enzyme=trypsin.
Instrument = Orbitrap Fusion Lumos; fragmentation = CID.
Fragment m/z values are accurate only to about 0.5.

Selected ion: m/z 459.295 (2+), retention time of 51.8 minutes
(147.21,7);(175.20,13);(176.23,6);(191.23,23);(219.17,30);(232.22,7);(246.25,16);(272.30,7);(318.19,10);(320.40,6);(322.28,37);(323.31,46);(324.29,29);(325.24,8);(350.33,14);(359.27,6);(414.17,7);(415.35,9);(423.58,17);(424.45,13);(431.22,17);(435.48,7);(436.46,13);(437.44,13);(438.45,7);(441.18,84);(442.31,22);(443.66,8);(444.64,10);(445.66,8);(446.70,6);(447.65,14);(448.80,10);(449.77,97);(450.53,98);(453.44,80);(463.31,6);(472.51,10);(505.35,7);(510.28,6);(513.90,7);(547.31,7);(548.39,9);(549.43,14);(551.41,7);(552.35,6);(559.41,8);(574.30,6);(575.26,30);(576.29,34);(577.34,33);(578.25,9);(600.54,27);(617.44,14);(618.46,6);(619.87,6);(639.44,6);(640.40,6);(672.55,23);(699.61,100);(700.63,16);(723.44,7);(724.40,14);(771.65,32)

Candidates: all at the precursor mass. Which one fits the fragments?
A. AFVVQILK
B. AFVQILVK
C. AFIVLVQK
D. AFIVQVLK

B - AFVQILVK. Matches among the b and y ions: 8 for A, 14 for B, 7 for C and 9 for D.

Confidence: 0.99
Marked peaks: 699.61: y6, 450.53: precursor-18^2+, 771.65: b7, 219.17: b2, 600.54: y5, 191.23: a2, 672.55: b6, 246.25: y2, 700.63: y6 13C, 350.33: y6^2+, 472.51: y4, 318.19: b3, 559.41: b5, 147.21: y1, 359.27: y3